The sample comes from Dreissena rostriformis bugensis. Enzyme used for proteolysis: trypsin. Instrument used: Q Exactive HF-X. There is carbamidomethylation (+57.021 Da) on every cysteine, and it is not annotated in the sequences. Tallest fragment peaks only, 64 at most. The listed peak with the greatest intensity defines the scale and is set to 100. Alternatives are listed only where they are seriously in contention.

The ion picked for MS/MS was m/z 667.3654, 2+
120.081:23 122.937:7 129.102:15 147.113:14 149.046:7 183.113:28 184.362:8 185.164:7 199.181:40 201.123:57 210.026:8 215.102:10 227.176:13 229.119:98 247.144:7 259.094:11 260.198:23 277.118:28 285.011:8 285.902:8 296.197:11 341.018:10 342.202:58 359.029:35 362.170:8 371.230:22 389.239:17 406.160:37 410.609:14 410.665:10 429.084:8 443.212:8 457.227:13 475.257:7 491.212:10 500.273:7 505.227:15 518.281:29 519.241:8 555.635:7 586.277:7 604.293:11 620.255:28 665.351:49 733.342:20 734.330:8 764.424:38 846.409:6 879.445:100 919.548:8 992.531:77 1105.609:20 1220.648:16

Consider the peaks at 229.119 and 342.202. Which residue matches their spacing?
Observed difference: 113.083. Matching residue: leucine or isoleucine (L/I). Residue mass: 113.084.

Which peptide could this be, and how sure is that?
LDILDVFEEIK
Confidence: secure

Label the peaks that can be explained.
120.081: Imm-F, 129.102: y(1)-H2O+, 147.113: y(1)+, 199.181: IL-CO internal, 201.123: a(2)+, 215.102: DV internal, 227.176: IL internal, 229.119: b(2)+, 247.144: VF internal, 259.094: EE internal, 260.198: y(2)+, 277.118: FE internal, 342.202: b(3)+, 362.170: DVF internal, 371.230: y(3)-H2O+, 389.239: y(3)+, 406.160: FEE internal, 457.227: DILD internal, 475.257: LDVF internal, 491.212: DVFE internal, 500.273: y(4)-H2O+, 505.227: VFEE internal, 518.281: y(4)+, 665.351: y(5)+, 764.424: y(6)+, 879.445: y(7)+, 992.531: y(8)+, 1105.609: y(9)+, 1220.648: y(10)+

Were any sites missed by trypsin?
Missed sites: 0.

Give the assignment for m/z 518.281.
What appears at m/z 518.281 is y(4)+, namely the last 4 residues (EEIK), charge 1+.

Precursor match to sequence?
The calculated value is m/z 667.3661, and the resulting error is -1.1 ppm.